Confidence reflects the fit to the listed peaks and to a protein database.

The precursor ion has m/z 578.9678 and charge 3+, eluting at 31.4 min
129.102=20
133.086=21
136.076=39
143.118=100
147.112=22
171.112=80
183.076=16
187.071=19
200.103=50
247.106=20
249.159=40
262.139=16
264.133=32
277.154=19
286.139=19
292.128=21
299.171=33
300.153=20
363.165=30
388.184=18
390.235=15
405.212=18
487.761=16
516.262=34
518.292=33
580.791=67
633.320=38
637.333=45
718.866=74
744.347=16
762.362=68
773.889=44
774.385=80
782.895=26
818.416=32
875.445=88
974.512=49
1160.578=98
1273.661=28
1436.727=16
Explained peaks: [(147.112, "y1"), (262.139, "y2"), (390.235, "y3"), (518.292, "y4"), (633.320, "y5"), (762.362, "y6"), (875.445, "y7"), (974.512, "y8"), (487.761, "y8++"), (1160.578, "y10"), (580.791, "y10++"), (1273.661, "y11"), (637.333, "y11++"), (1436.727, "y12"), (718.866, "y12++"), (782.895, "y13++"), (818.416, "y14++"), (171.112, "b2"), (299.171, "b3"), (129.102, "y1-H2O"), (773.889, "y13-H2O++"), (774.385, "y13-NH3++"), (143.118, "a2"), (187.071, "int(GE)"), (200.103, "int(AQ)"), (249.159, "int(YL-CO)"), (264.133, "int(QY-CO)"), (277.154, "int(YL)"), (286.139, "int(GEV)"), (292.128, "int(QY)"), (300.153, "int(LGE)"), (363.165, "int(AQY)"), (405.212, "int(QYL)"), (136.076, "immonium Y")]
First choice: VAQYLGEVLEDQKDK, near certain, 99%
Modified residues: none
Elemental formula: C76H123N19O27
Precursor mass error: -1.2 ppm
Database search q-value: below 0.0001
Protein match: V-type proton ATPase subunit C (NEZAVI_LOCUS4465, A0A9P0GZW4)
Organism: Nezara viridula
Order not shown by the fragments: G6-E7

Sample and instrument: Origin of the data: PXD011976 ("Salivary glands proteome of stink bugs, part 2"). The sample comes from Nezara viridula. Sample details: material: salivary glands; sex and stage: mature female; extract: soluble protein extract, trypsin digest. The protease here was trypsin. Mass spectrometer used: Q Exactive Plus.